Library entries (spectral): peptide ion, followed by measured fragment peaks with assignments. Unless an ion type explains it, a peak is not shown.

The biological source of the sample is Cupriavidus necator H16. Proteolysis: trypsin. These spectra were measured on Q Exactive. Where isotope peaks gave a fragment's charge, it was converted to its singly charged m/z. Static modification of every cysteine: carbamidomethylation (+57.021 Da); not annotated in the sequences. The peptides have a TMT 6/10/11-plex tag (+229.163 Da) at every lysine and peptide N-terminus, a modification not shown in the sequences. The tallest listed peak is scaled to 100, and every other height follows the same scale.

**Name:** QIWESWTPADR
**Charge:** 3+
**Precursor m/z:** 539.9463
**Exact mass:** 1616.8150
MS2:
	101.072 / 4% imm Q
	102.056 / 11% imm E
	112.088 / 5% imm R-NH3
	141.103 / 5% internal PA-CO
	158.093 / 7% y1-NH3
	159.093 / 100% imm W
	169.098 / 6% internal PA
	171.114 / 4% internal TP-CO
	175.120 / 47% y1
	199.109 / 3% internal TP
	229.623 / 15% y4 2+
	230.171 / 36% whole tag
	273.119 / 8% y2-NH3
	284.125 / 4% internal PAD
	290.148 / 3% y2
	330.235 / 8% a1
	358.230 / 44% b1
	361.185 / 9% y3
	441.211 / 10% y4-NH3
	443.320 / 10% a2
	458.237 / 54% y4
	471.315 / 51% b2
	559.285 / 20% y5
	629.396 / 5% a3
	657.392 / 22% b3
	745.364 / 9% y6
	758.441 / 5% a4
	786.436 / 22% b4
	832.397 / 10% y7
	855.458 / 12% b5-H2O
	873.468 / 13% b5
Probability: 0.99

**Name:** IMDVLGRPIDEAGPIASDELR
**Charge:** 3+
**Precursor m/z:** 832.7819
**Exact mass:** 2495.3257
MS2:
	112.088 / 2% imm R-NH3
	158.093 / 3% y1-NH3
	175.120 / 12% y1
	183.150 / 4% internal PI-CO
	211.145 / 1% internal PI
	230.171 / 15% whole tag
	245.078 / 1% internal DE
	271.178 / 2% y2-NH3
	288.205 / 13% y2
	315.261 / 5% a1
	326.173 / 2% internal PID
	343.256 / 6% b1
	417.248 / 10% y3
	474.297 / 2% b2
	589.324 / 14% b3
	619.309 / 1% y5
	688.392 / 6% b4
	690.344 / 2% y6
	801.478 / 4% b5
	858.497 / 1% b6
	900.479 / 3% y8
	957.503 / 4% y9
	986.607 / 1% a7
	997.579 / 4% b7-NH3
	1014.601 / 8% b7
	1028.538 / 5% y10
	1139.574 / 2% y11-H2O
	1157.583 / 11% y11
	1272.610 / 2% y12
	1339.766 / 18% b10
	1385.697 / 1% y13
	1468.807 / 5% b11
	1482.744 / 8% y14
	1539.843 / 3% b12
	1596.866 / 9% b13
	1693.917 / 2% b14
	1779.007 / 3% a15
	1807.008 / 3% b15
	1878.045 / 3% b16
	1908.024 / 14% y18
	2023.046 / 3% y19
	2080.100 / 13% b18
	2154.093 / 7% y20
	2181.151 / 1% a19
	2209.141 / 9% b19
	2496.340 / 100% p
Probability: 0.99

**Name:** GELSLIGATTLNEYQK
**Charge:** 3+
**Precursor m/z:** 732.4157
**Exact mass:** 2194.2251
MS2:
	101.072 / 5% imm Q
	102.056 / 3% imm E
	136.076 / 11% imm Y
	143.119 / 3% internal IG-CO
	171.114 / 5% internal IG
	185.093 / 16% internal TT-H2O
	187.145 / 6% internal TL-CO
	197.130 / 3% internal TL-H2O
	203.104 / 3% internal TT
	212.104 / 8% internal GAT-H2O
	215.140 / 4% internal TL
	216.099 / 4% internal NE-CO
	226.083 / 4% internal NE-H2O
	228.136 / 6% internal LN
	230.115 / 3% internal GAT
	230.171 / 34% whole tag
	244.094 / 8% internal NE
	357.178 / 3% internal LNE
	376.277 / 47% y1
	388.242 / 3% a2
	416.236 / 10% b2
	486.326 / 3% y2-H2O
	487.309 / 11% y2-NH3
	501.325 / 2% a3
	504.336 / 38% y2
	529.320 / 12% b3
	588.357 / 4% a4
	598.341 / 20% b4-H2O
	616.352 / 48% b4
	667.399 / 41% y3
	701.442 / 14% a5
	711.426 / 23% b5-H2O
	729.436 / 100% b5
	778.431 / 6% y4-H2O
	796.442 / 15% y4
	814.526 / 4% a6
	842.521 / 52% b6
	893.458 / 8% y5-NH3
	899.543 / 56% b7
	910.485 / 30% y5
	942.584 / 4% a8
	970.580 / 23% b8
	1006.543 / 3% y6-NH3
	1023.569 / 8% y6
	1053.617 / 8% b9-H2O
	1071.629 / 6% b9
	1124.617 / 4% y7
	1154.665 / 14% b10-H2O
Probability: 0.99

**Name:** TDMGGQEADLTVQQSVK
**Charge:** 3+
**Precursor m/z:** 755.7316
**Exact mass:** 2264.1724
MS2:
	101.072 / 14% imm Q
	102.056 / 17% imm E
	173.129 / 11% internal TV-CO
	186.088 / 8% internal GQ
	197.130 / 7% internal LT-H2O
	201.124 / 14% internal TV
	215.140 / 7% internal LT
	228.136 / 8% internal VQ
	230.172 / 57% whole tag
	240.099 / 11% internal QE-H2O
	243.110 / 7% internal GGQ
	257.126 / 9% internal QQ
	258.110 / 7% internal QE
	298.105 / 14% internal EAD-H2O
	316.115 / 7% internal EAD
	376.278 / 100% y1
	446.247 / 22% b2
	475.346 / 39% y2
	562.378 / 72% y3
	577.287 / 23% b3
	634.308 / 39% b4
	672.428 / 9% y4-H2O
	673.411 / 13% y4-NH3
	690.437 / 40% y4
	691.331 / 48% b5
	791.393 / 8% a6
	800.487 / 21% y5-H2O
	801.470 / 24% y5-NH3
	818.495 / 44% y5
	819.388 / 72% b6
	917.564 / 14% y6
	948.433 / 75% b7
	1018.607 / 9% y7
	1019.469 / 28% b8
	1116.486 / 7% b9-H2O
	1134.496 / 84% b9
	1247.579 / 11% b10
	1330.618 / 25% b11-H2O
	1348.628 / 21% b11
Probability: 0.99